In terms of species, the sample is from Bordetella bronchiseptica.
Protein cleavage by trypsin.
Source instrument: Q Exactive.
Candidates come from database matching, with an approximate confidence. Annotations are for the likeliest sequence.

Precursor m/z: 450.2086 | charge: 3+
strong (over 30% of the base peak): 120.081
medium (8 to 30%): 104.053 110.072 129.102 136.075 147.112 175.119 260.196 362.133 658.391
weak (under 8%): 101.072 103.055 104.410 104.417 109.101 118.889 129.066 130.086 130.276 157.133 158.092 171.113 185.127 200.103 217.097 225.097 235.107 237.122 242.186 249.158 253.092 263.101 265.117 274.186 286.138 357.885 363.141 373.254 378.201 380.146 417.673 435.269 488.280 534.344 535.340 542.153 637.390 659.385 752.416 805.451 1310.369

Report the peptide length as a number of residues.
A total of 11 residues.

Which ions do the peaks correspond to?
- 175.12: y1 +R
- 274.19: y2 +V
- 373.25: y3 +V
- 488.28: y4 +D
- 658.39: y6 +GL
- 805.45: y7 +F
- 158.09: y1-NH3
- 171.11: internal-GL
- 225.10: internal-DH-CO
- 253.09: internal-DH
- 286.14: internal-GLD
- 104.05: imm. M
- 110.07: imm. H
- 120.08: imm. F

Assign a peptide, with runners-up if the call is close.
MC(cam)DHFGLDVVR, confident